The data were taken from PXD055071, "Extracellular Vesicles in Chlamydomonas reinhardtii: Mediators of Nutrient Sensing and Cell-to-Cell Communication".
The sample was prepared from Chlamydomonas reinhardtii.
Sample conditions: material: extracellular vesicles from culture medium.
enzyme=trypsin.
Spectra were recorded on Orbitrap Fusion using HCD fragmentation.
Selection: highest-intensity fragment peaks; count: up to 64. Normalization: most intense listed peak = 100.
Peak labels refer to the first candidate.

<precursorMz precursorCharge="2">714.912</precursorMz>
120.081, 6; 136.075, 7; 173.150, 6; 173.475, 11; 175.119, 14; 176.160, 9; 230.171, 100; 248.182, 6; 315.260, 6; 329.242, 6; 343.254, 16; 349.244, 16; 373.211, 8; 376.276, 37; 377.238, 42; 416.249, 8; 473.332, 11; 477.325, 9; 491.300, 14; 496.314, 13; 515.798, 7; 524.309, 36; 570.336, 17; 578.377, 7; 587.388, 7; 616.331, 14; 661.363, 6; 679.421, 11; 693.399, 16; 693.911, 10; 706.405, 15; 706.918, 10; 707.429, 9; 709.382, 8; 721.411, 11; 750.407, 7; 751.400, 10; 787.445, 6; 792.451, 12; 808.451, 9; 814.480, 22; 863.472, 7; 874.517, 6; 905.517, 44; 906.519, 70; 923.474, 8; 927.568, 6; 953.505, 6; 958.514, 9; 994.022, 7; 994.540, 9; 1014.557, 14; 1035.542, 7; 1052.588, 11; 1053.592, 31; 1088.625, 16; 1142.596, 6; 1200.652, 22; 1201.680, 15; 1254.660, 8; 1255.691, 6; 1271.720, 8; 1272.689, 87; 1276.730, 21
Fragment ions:
imm. F: 120.08
whole tag: 230.17
a1: 349.24
y1: 376.28
b1: 377.24
y2: 477.33
a2: 496.31
b2: 524.31
y3: 578.38
y4: 679.42
precursor-17(2+): 706.41
b4: 750.41
y6: 905.52
b7-18: 1035.54
y7: 1052.59
Possible sequences:
1. [TMT6plex]-FFPETTTK[TMT6plex] [99%]
Modifications: a TMT 6/10/11-plex tag on the N-terminus and a TMT 6/10/11-plex tag on K8; Chemical formula: C62[13C]8H107N11[15N]2O18; Calculated mass: 1427.8066 Da; Intensity explained: 35%; Cleavages seen: 6 of 7; Neutral mass: 1427.809 Da; Order taken from the database: P3-E4